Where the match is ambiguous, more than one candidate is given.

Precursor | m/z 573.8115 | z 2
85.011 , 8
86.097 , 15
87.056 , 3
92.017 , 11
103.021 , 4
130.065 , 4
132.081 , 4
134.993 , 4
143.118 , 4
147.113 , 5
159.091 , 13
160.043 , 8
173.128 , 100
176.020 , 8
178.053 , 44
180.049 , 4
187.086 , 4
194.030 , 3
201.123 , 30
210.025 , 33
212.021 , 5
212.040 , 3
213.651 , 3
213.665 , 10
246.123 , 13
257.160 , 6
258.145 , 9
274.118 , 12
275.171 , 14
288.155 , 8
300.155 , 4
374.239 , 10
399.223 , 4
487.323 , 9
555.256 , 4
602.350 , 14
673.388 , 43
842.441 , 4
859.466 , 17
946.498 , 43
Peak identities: 147.113 y1 +K; 275.171 y2 +Q; 374.239 y3 +V; 487.323 y4 +L; 602.350 y5 +D; 673.388 y6 +A; 859.466 y7 +W; 946.498 y8 +S; 201.123 b2 +SL; 288.155 b3 +S; 257.160 y2-H2O; 258.145 y2-NH3; 842.441 y7-NH3; 173.128 a2; 246.123 internal SW-CO; 274.118 internal SW; 300.155 internal ADL; 399.223 internal ADLV; 86.097 imm. L/I; 159.091 imm. W
First choice: SLSWADLVQK, secure
PTMs: none
Calculated monoisotopic mass: 1145.6081 Da
Backbone bonds with an ion: 8 of 9
Protein match: Serine/threonine-protein kinase Sgk3 (SGK3, Q96BR1)
Order not shown by the fragments: S1-L2

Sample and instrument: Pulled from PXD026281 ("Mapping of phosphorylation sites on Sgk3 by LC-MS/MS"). The analysed material came from Homo sapiens. Recorded for this sample: strain: Sf9 insect cells (expression host); material: purified recombinant Sgk3 protein; extract: GluC digest. For digestion, Glu-C was used. The instrument used was Q Exactive. Peaks come from MaxQuant's processed lists, in which most multiply charged fragments are given as 1+.